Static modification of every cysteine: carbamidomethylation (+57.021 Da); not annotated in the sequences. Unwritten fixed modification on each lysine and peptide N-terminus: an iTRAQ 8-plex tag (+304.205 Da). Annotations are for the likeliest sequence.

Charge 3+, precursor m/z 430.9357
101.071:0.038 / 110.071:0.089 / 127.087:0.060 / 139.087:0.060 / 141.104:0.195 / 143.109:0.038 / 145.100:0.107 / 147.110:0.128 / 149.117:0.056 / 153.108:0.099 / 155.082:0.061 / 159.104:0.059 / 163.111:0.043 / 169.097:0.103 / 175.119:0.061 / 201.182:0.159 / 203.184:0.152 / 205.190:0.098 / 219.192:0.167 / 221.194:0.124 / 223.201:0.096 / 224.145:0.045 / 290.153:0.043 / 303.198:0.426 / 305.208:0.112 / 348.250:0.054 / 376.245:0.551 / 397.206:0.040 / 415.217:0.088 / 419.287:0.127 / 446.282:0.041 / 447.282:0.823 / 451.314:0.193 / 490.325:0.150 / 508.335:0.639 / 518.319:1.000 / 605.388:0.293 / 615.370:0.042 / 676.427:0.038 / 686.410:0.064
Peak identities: 451.314 [y1+ +K], 508.335 [y2+ +G], 605.388 [y3+ +P], 303.198 [y3++], 676.427 [y4+ +A], 376.245 [b1+ +A], 447.282 [b2+ +A], 518.319 [b3+ +A], 615.370 [b4+ +P], 686.410 [b5+ +A], 348.250 [a1+], 419.287 [a2+], 490.325 [a3+], 127.087 [int PG-CO], 155.082 [int PG], 169.097 [int AP], 305.208 [tag ion]
Candidate sequences:
1. AAAPAPGK, 0.99
Modified residues: only the fixed ones | Molecular formula: C44[13C]14H99N15[15N]2O15 | Precursor error: -5.0 ppm | Backbone bonds with an ion: 7 of 7 | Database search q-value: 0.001 | Observed mass: 1289.785 Da

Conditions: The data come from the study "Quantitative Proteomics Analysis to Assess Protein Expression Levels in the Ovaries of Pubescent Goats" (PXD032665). In terms of species, the sample is from Capra hircus. Proteins were digested with trypsin. Note that the instrument was Q Exactive HF.